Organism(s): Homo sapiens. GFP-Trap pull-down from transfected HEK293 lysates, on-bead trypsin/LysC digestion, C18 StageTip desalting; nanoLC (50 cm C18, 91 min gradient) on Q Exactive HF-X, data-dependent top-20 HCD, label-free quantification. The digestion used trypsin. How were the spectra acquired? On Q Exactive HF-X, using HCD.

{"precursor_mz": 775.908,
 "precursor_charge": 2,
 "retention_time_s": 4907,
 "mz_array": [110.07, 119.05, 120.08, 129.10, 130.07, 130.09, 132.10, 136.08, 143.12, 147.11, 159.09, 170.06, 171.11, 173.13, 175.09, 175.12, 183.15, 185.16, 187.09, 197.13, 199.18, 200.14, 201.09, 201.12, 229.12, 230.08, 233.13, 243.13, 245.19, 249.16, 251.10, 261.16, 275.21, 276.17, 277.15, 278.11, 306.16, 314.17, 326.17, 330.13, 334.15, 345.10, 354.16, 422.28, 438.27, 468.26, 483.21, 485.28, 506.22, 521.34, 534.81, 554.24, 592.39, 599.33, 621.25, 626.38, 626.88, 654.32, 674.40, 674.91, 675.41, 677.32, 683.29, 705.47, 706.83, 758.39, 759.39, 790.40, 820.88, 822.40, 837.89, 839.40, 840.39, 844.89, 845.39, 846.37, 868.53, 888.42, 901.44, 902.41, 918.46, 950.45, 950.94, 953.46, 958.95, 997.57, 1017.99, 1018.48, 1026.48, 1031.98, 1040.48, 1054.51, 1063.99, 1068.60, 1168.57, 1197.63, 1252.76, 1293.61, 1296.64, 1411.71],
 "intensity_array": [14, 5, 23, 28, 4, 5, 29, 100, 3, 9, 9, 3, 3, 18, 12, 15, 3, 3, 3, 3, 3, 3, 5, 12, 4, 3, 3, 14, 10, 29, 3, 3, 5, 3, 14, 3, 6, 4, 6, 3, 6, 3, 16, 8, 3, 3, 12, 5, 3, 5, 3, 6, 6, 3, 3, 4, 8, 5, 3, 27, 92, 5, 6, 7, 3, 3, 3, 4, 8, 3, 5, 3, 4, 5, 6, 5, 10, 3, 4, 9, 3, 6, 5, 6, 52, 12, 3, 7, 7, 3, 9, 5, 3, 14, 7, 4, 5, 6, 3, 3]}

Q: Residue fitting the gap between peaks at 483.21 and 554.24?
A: The difference is 71.03, which corresponds to alanine (A), residue mass 71.04.

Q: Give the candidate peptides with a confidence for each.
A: (-17.03)-QELEAEYLAVFKK
Conf.: very high, 99%

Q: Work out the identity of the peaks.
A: 147.11: y1 | 275.21: y2 | 422.28: y3 | 521.34: y4 | 592.39: y5 | 705.47: y6 | 868.53: y7 | 997.57: y8 | 1068.60: y9 | 534.81: y9²⁺ | 1197.63: y10 | 599.33: y10²⁺ | 354.16: b3 | 483.21: b4 | 554.24: b5 | 683.29: b6 | 129.10: y1-H2O | 130.09: y1-NH3 | 326.17: a3 | 314.17: internal LEA | 330.13: internal EAE | 120.08: imm F | 136.08: imm Y